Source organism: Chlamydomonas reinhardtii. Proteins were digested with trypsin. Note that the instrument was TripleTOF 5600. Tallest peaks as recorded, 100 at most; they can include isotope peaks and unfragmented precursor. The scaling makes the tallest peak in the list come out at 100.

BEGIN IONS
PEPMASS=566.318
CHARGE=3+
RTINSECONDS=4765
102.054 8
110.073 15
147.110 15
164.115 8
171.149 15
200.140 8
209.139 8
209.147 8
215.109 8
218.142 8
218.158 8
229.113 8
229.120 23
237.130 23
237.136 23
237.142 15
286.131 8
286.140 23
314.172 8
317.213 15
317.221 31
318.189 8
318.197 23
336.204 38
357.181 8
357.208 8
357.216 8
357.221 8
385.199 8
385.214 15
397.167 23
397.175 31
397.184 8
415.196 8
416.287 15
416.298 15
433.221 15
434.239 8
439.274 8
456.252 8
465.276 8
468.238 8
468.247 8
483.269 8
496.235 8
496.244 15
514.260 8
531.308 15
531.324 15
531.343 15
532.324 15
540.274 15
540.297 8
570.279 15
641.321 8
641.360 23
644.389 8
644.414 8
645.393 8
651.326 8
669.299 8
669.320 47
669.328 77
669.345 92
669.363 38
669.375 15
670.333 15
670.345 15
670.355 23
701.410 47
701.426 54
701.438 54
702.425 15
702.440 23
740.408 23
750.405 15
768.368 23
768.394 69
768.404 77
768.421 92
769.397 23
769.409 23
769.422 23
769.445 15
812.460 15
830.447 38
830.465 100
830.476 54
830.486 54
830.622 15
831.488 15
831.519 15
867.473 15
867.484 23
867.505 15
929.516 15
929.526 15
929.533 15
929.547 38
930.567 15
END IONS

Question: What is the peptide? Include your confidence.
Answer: HVVFGEVVEGLDVVAK
Assignment confidence: almost certain

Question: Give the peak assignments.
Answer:
y1: 147.110
y3: 317.221
y4: 416.287
y5: 531.308
y6: 644.389
y7: 701.426
y8: 830.465
y9: 929.533
y9(2+): 465.276
b2: 237.136
b3: 336.204
b4: 483.269
b5: 540.297
b6: 669.328
b7: 768.404
b8: 867.473
b8(2+): 434.239
b12(2+): 641.321
b14(2+): 740.408
y2-H2O: 200.140
y8-H2O: 812.460
b3-H2O: 318.189
b6-H2O: 651.326
b7-H2O: 750.405
a2: 209.139
int GEV: 286.140
int DVV: 314.172
imm E: 102.054
imm H: 110.073
y7 iso1: 702.425
b7 iso1: 769.409

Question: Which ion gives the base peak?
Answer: m/z 830.465 represents y8, namely the last 8 residues (EGLDVVAK), charge 1+.

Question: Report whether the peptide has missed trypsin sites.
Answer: Missed cleavages: none.

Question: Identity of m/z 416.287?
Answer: Assignment for m/z 416.287: y4, i.e. the last 4 residues (VVAK), charge 1+.